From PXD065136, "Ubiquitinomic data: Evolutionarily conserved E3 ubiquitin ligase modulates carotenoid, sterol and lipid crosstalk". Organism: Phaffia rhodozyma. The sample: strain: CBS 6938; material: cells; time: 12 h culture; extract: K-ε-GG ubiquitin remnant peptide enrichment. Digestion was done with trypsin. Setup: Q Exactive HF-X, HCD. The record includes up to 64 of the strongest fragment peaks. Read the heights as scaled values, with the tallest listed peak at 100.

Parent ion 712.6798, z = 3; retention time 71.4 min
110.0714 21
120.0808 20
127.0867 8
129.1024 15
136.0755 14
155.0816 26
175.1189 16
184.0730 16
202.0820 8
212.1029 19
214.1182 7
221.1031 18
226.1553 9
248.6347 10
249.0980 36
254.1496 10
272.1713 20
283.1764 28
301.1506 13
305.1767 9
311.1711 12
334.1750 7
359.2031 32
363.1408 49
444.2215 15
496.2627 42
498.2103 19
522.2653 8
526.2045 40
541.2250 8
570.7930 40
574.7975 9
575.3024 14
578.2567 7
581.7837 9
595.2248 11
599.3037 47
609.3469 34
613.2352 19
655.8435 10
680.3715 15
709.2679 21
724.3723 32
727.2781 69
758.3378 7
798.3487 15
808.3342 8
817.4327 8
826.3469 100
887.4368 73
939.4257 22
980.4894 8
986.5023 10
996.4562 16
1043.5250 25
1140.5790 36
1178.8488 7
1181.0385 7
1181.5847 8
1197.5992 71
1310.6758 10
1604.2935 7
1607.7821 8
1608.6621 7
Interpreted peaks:
* 175.1189 = y1+ +R
* 272.1713 = y2+ +P
* 359.2031 = y3+ +S
* 496.2627 = y4+ +H
* 248.6347 = y4++
* 609.3469 = y5+ +I
* 305.1767 = y5++
* 724.3723 = y6+ +D
* 887.4368 = y7+ +Y
* 444.2215 = y7++
* 986.5023 = y8+ +V
* 1043.5250 = y9+ +G
* 522.2653 = y9++
* 1140.5790 = y10+ +P
* 570.7930 = y10++
* 1197.5992 = y11+ +G
* 599.3037 = y11++
* 1310.6758 = y12+ +I
* 655.8435 = y12++
* 249.0980 = b2+ +[Gln->pyro-Glu]-QH
* 363.1408 = b3+ +N
* 526.2045 = b4+ +Y
* 613.2352 = b5+ +S
* 727.2781 = b6+ +N
* 826.3469 = b7+ +V
* 939.4257 = b8+ +I
* 996.4562 = b9+ +G
* 595.2248 = b5-H2O+
* 709.2679 = b6-H2O+
* 808.3342 = b7-H2O+
* 221.1031 = a2+
* 498.2103 = a4+
* 798.3487 = a7+
* 127.0867 = internal GP-CO
* 155.0816 = internal GP
* 184.0730 = internal SN-H2O
* 202.0820 = internal SN
* 212.1029 = internal GPG
* 214.1182 = internal NV
* 254.1496 = internal PGV
* 301.1506 = internal SNV
* 311.1711 = internal GPGV
* 110.0714 = Imm-H
* 136.0755 = Imm-Y
Possible identities:
  [Gln->pyro-Glu]-QHNYSNVIGPGVYDIHSPR 0.99
PTMs: cyclisation to pyroglutamate on the N-terminus; Theoretical neutral mass: 2135.0185 Da; Error: -0.4 ppm; Matched intensity: 85%; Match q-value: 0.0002; Observed mass: 2135.018 Da